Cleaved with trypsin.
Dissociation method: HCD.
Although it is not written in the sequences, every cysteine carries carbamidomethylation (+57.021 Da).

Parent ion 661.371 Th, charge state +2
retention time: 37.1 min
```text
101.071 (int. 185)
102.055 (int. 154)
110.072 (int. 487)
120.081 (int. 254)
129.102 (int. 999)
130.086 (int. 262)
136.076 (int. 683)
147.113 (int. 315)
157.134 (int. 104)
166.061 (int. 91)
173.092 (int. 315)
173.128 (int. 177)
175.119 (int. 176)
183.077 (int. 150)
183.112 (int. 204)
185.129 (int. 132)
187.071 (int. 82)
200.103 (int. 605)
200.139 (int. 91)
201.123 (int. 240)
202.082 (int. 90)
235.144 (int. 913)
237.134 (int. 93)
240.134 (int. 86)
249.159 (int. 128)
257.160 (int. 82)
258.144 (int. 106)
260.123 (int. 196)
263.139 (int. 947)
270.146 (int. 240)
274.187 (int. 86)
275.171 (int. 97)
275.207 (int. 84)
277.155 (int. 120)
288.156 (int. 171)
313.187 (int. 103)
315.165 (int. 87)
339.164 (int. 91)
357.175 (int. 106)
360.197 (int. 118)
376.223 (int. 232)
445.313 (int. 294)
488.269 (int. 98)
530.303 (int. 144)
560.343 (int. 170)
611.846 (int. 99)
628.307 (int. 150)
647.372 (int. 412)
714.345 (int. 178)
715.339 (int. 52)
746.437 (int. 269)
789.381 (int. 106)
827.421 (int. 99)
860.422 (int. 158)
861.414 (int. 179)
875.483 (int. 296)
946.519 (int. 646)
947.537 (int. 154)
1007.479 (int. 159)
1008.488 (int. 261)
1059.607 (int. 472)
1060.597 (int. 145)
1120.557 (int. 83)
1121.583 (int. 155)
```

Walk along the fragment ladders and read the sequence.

The 2+ precursor at m/z 661.371 corresponds to a neutral mass of 1320.727 Da.

Beginning at water plus a proton (19.018), read the y ions from the C-terminus:
y1 147.113: +128.095 = K
y2 275.207: +128.094 = K
y4 445.313: +170.106 = possibly A + V, or G + L/I
y5 560.343: +115.030 = a mass that would fit D
y6 647.372: +87.029 = S
y7 746.437: +99.065 = V
y8 875.483: +129.046 = E
y9 946.519: +71.036 = A
y10 1059.607: +113.088 = L/I
Taking the last y ion from MH+ leaves 262.13 = possibly V + Y

We read the b series from the N-terminus, starting from a proton (1.007):
b2 263.139: +262.132 = possibly V + Y
b3 376.223: +113.084 = L/I

Sequence with mass gaps: (262.132 Da)LAEVS(115.030 Da)(170.106 Da)KK. I and L are not distinguished.

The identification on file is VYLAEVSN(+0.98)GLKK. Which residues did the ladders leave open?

262.132 Da is VY, whose residues add up to 262.132.
115.030 Da is N(+0.98), whose residues add up to 115.027.
170.106 Da is GL, whose residues add up to 170.106.
Total: 1320.729 Da calculated, 1320.727 Da from the precursor.

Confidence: 99%
Annotated peaks:
mz,ion
102.055,immonium E
129.102,y1-H2O
130.086,y1-NH3
136.076,immonium Y
147.113,y1
157.134,internal-LA-CO
185.129,internal-LA
235.144,a2
249.159,internal-YL-CO
263.139,b2
275.207,y2
277.155,internal-YL
376.223,b3
445.313,y4
530.303,y10²⁺
560.343,y5
647.372,y6
746.437,y7
875.483,y8
946.519,y9
1059.607,y10